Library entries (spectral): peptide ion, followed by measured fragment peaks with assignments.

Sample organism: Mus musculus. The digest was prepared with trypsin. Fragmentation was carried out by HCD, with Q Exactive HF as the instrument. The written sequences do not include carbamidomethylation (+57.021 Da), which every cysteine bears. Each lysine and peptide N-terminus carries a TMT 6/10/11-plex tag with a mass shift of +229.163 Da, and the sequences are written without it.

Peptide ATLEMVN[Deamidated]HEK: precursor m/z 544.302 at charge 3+
136.076 3
156.077 16
164.082 5
173.150 3
175.119 3
186.153 2
187.144 2 internal TL-CO
188.160 2
203.121 3
207.088 6
208.072 9
213.669 7
213.676 2
215.139 2 internal TL
225.098 16 internal N[Deamidated]H-CO
230.170 42 whole tag
230.176 2
235.083 5
236.067 4
239.114 2 internal HE-CO
248.181 22
249.099 2 internal HE-H2O
253.093 4 internal N[Deamidated]H
267.109 5 internal HE
273.212 5 a1
285.119 2
295.208 2
295.709 2
301.207 16 b1
303.682 2
321.692 11 y3++
333.189 2
334.150 3
344.182 2 internal TLE
358.228 6
361.688 3
364.125 2 internal N[Deamidated]HE-H2O
370.201 5 y4-H2O++
374.260 5 a2
376.276 43 y1
379.206 2 y4++
382.136 2 internal N[Deamidated]HE
384.244 3 b2-H2O
402.255 31 b2
433.297 4
471.312 4
487.308 8 y2-H2O
487.344 9 a3
488.258 3
497.328 4 b3-H2O
505.319 62 y2
515.339 37 b3
600.355 2
616.387 16 a4
642.378 25 y3
644.382 100 b4
739.394 3 y4-H2O
747.428 7 a5
757.405 15 y4
775.423 25 b5
846.497 2 a6
856.473 2 y5
874.492 4 b6
989.519 5 b7
Reliability: 99%